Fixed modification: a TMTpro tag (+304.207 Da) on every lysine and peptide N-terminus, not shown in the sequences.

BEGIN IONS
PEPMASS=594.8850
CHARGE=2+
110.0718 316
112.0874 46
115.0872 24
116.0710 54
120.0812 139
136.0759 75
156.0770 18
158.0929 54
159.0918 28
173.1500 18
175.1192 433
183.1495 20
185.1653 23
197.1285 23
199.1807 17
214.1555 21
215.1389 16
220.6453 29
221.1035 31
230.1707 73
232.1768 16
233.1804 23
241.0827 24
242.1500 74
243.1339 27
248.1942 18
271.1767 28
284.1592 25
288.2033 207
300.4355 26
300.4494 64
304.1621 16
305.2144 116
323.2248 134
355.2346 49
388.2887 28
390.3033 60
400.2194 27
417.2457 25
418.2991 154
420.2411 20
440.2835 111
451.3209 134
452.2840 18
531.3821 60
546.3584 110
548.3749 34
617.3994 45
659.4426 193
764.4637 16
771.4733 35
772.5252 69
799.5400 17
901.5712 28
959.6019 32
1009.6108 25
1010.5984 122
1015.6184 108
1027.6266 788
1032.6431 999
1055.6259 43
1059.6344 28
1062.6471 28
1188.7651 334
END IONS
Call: LQILELR, 30%; or LQLIELR, 30%; or LQLLEIR, 30%
Neutral mass: 1187.755 Da
Fragment ions for the leading candidate: {"112.09": "immonium R-NH3", "158.09": "y(1)-NH3", "175.12": "y(1)", "271.18": "y(2)-NH3", "288.20": "y(2)", "305.21": "tag ion", "355.23": "internal QIL", "390.30": "a(1)", "400.22": "y(3)-NH3", "417.25": "y(3)", "418.30": "b(1)", "546.36": "b(2)", "659.44": "b(3)", "771.47": "y(6)", "772.53": "b(4)", "901.57": "b(5)", "1188.77": "p"}

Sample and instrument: The sample was prepared from Homo sapiens. The proteins had been digested by trypsin. Acquisition was done on Q Exactive HF-X. The software merged each recognised isotope cluster into one peak at charge 1.